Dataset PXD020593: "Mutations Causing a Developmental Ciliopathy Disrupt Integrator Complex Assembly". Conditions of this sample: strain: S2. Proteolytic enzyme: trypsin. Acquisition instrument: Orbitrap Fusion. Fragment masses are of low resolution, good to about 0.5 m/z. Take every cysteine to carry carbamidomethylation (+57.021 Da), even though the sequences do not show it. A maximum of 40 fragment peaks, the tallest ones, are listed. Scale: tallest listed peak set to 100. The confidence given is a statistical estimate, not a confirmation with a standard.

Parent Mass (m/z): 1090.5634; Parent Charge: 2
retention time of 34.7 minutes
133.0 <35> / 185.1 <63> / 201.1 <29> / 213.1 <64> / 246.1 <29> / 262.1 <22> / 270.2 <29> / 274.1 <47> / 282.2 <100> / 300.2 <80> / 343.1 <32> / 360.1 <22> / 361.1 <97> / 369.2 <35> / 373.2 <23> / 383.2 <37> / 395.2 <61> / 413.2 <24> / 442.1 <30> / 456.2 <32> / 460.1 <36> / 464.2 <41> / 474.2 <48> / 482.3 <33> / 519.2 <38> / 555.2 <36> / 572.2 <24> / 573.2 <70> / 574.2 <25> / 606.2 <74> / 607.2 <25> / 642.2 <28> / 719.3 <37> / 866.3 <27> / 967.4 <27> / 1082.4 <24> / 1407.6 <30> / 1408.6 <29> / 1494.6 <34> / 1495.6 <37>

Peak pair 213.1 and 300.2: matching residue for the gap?
Difference 87.1, in line with serine (S) (residue mass 87.0).

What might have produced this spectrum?
VISLCISPVEDTFLSGSLDK, probability 99%

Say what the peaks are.
- 262.1: y2
- 519.2: y5
- 606.2: y6
- 719.3: y7
- 866.3: y8
- 967.4: y9
- 1082.4: y10
- 1407.6: y13
- 1494.6: y14
- 213.1: b2
- 300.2: b3
- 413.2: b4
- 573.2: b5
- 282.2: b3-H2O
- 395.2: b4-H2O
- 555.2: b5-H2O
- 185.1: a2
- 574.2: b5 isotope
- 607.2: y6 isotope
- 1408.6: y13 isotope
- 1495.6: y14 isotope

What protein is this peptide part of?
WD repeat-containing protein 82 (Wdr82, Q9VLN1, Drosophila melanogaster), residues 112 to 131.

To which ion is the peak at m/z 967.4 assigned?
The peak at m/z 967.4 belongs to y9, i.e. the last 9 residues (TFLSGSLDK), charge 1+.

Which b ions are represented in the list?
b2, b3, b4 and b5.